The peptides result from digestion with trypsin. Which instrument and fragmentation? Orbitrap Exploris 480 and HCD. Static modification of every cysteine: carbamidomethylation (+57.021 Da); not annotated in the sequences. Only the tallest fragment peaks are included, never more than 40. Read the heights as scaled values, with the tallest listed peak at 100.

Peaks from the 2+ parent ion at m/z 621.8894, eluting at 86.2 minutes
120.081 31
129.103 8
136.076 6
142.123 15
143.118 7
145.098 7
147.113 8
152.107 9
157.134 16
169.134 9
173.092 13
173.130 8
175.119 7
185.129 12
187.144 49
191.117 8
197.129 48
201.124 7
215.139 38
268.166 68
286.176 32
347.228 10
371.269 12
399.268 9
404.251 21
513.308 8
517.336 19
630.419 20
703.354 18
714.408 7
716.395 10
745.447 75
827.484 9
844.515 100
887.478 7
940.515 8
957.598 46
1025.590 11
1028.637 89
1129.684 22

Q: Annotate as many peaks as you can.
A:
y8	844.515
y10	1028.637
y7	745.447
b3-H2O	268.166
a2	187.144
b2-H2O	197.129
y9	957.598
b2	215.139
b3	286.176
y11	1129.684
y4	404.251
y6	630.419
y5	517.336
AL-CO internal	157.134
TA internal	173.092
AL internal	185.129
y3	347.228
y8-NH3	827.484
y1-H2O	129.103
y1	147.113
SL-CO internal	173.130
TA-CO internal	145.098
SL internal	201.124

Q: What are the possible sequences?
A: LTALVDIIGSLK
Estimated confidence: 0.99

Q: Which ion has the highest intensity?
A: The annotation at m/z 844.515 is y8, which stands for the last 8 residues (VDIIGSLK), charge 1+.